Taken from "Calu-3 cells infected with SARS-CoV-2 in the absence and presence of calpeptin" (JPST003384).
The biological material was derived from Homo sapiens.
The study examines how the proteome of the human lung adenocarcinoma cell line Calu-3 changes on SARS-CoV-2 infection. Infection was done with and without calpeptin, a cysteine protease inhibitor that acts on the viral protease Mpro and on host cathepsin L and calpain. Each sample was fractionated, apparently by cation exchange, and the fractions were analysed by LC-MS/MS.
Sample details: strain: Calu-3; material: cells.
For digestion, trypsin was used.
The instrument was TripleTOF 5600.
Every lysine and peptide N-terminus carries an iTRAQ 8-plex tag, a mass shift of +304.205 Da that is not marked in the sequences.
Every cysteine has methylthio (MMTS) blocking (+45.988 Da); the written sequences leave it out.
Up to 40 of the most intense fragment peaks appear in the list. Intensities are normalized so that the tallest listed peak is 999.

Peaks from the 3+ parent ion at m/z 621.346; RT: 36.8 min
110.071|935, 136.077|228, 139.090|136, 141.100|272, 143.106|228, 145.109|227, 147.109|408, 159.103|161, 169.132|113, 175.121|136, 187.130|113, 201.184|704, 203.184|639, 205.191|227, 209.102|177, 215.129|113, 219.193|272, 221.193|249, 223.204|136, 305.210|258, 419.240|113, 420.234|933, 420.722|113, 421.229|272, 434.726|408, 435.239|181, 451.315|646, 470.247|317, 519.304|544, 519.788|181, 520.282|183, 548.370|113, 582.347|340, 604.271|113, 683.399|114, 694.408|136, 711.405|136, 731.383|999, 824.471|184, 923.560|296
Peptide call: DVPDHAVLEMK
Match confidence: 99%
Modifications: only the fixed ones
Formula: C68[13C]14H136N20[15N]2O24S
Theoretical neutral mass: 1861.0229 Da
Intensity explained: 53%
Cleavages seen: 9 of 10
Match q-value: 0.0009
From protein: Heterogeneous nuclear ribonucleoprotein U-like protein 1 (HNRNPUL1, Q9BUJ2)
Taxon: Homo sapiens
Neutral mass: 1861.016 Da
Order not shown by the fragments: P3-D4
Marked peaks: imm. H = 110.071, int. HA = 209.102, intact tag = 305.210, b1+ = 420.234, b5++ = 434.726, y1+ = 451.315, b6++ = 470.247, b2+ = 519.304, b7++ = 519.788, y2+ = 582.347, y3+ = 711.405, b4+ = 731.383, y4+ = 824.471, y5+ = 923.560